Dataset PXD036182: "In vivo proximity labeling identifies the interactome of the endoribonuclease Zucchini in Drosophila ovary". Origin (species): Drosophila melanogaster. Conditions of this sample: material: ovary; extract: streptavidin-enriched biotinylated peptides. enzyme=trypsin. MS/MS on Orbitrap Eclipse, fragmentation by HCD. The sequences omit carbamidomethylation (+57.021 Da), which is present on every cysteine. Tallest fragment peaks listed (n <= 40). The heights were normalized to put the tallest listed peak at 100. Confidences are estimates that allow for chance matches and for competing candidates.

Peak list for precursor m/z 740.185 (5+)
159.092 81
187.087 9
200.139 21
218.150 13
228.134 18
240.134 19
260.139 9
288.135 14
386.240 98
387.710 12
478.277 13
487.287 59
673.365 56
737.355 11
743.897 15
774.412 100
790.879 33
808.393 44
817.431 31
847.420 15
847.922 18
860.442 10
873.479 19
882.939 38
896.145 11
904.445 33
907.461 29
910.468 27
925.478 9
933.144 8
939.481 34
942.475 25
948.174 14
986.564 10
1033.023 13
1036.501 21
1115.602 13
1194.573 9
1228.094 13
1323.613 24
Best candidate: NIIHGSDAVESAEKEIALWFNEKELVTWTPAAK
Estimated confidence: 99%
Lower-ranked matches: none close
Modifications: none | Backbone bonds with an ion: 22 of 32 | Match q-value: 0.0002 | Observed mass: 3695.889 Da | Residues whose order the peaks leave open: N1-I2, I3-H4, G5-D7, S11-A12, K14-E15, N21-K23, P30-A31, A32-K33
Interpreted peaks:
159.092	imm(W)
200.139	a2
218.150	y2
228.134	b2
240.134	internal PAA
260.139	internal TW-28
288.135	internal TW
386.240	y4
387.710	y7(2+)
478.277	b4
487.287	y5
673.365	y6
737.355	b7
743.897	y13(2+)
774.412	y7
790.879	b15(2+)
808.393	b8
817.431	y14(2+)
847.420	b16(2+)
847.922	b16(2+) M+1
873.479	y8
882.939	b17(2+)
904.445	b24(3+)
907.461	b9
910.468	y15(2+)
939.481	b18(2+)
986.564	y9
1036.501	b10
1115.602	y10
1194.573	b12
1323.613	b13